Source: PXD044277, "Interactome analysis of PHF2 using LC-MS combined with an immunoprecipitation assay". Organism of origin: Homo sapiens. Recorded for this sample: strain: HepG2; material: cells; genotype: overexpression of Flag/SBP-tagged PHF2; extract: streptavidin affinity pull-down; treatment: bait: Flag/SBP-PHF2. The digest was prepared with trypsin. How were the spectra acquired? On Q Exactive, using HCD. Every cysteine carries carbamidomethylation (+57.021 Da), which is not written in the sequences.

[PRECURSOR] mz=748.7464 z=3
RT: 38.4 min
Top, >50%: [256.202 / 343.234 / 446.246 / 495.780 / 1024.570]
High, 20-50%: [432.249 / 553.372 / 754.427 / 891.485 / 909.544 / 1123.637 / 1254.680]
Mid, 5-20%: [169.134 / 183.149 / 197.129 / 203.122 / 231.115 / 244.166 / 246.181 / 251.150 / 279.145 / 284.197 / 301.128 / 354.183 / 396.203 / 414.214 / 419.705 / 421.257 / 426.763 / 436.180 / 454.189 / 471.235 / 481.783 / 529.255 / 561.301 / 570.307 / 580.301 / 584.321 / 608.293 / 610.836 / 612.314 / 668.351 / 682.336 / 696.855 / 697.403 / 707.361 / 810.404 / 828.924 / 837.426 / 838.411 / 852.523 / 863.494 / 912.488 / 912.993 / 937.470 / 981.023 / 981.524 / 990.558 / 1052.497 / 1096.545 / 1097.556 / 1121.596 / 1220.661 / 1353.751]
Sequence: unidentified
Measured neutral mass: 2243.217 Da